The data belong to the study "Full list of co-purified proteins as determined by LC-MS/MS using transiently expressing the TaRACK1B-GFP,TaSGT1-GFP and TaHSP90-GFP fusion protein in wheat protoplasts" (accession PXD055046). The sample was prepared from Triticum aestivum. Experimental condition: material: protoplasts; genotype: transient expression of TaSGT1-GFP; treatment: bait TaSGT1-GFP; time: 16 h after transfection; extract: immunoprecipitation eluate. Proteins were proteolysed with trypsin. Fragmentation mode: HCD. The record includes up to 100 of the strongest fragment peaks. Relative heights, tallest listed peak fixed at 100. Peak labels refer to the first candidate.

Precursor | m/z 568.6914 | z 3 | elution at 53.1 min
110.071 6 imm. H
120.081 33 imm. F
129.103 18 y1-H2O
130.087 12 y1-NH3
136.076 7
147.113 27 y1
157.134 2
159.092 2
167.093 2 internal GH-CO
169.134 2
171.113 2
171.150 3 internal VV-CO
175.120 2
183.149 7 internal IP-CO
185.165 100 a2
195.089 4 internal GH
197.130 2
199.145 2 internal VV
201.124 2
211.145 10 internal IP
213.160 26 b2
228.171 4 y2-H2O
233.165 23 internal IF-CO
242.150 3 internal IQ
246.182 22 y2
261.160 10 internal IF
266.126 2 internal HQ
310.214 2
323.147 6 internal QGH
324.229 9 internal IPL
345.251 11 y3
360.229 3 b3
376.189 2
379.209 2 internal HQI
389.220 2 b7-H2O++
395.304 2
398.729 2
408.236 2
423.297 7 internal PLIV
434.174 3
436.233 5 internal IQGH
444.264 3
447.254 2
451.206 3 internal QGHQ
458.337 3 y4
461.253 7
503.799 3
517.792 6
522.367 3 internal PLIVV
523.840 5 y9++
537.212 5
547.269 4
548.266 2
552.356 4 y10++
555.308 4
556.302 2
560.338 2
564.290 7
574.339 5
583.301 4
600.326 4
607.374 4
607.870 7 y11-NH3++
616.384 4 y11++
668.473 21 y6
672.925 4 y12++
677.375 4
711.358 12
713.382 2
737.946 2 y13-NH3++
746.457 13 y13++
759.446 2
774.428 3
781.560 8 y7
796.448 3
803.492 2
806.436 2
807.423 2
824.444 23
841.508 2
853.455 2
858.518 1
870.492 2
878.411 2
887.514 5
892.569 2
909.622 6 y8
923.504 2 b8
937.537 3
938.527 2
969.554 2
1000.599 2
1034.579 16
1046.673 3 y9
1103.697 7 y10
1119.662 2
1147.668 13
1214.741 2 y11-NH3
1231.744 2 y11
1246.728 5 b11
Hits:
* VIFIQGHQIPLIVVK 0.50
* VLFIQGHQIPLIVVK 0.50